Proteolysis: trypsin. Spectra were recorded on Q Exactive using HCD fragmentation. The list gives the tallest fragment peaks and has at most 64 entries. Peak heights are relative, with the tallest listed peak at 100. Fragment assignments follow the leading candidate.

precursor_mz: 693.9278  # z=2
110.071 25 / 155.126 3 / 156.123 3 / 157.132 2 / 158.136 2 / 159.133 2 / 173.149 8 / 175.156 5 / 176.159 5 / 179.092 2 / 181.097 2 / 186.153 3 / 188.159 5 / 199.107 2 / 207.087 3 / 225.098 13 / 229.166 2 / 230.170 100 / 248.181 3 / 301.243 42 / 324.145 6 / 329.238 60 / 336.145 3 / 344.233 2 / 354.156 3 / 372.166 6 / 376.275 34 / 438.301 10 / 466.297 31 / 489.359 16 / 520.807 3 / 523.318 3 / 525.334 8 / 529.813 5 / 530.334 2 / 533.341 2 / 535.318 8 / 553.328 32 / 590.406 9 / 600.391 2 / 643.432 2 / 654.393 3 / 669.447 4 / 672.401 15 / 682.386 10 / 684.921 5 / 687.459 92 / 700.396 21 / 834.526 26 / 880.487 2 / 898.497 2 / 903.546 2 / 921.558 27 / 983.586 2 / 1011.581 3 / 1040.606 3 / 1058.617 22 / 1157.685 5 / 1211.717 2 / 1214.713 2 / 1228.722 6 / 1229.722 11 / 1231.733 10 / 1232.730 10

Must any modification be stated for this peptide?
Yes, it is modified: a TMT 6/10/11-plex tag on the N-terminus and a TMT 6/10/11-plex tag on K8.

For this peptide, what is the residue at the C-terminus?
Lysine, i.e. K.

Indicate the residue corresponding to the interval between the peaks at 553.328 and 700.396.
The gap is 147.068, which matches phenylalanine (F), residue mass 147.068.

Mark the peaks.
110.071	H immonium
181.097	int(PT-H2O)
199.107	int(PT)
207.087	int(HS-H2O)
225.098	int(HS)
230.170	whole tag
301.243	a1
329.238	b1
344.233	y4++
354.156	int(HSF-H2O)
372.166	int(HSF)
376.275	y1
438.301	a2
466.297	b2
489.359	y2
520.807	y7-H2O++
525.334	a3
529.813	y7++
535.318	b3-H2O
553.328	b3
590.406	y3
669.447	y4-H2O
672.401	a4
682.386	b4-H2O
684.921	precursor-H2O++
687.459	y4
700.396	b4
834.526	y5
880.487	b6-H2O
898.497	b6
903.546	y6-H2O
921.558	y6
983.586	a7
1011.581	b7
1040.606	y7-H2O
1058.617	y7

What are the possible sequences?
[TMT6plex]-VHSFPTLK[TMT6plex] [very high]

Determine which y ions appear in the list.
y1, y2, y3, y4, y5, y6 and y7.

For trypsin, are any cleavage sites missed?
No site was missed.

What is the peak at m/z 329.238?
What appears at m/z 329.238 is b1, namely the first residue (V), charge 1+.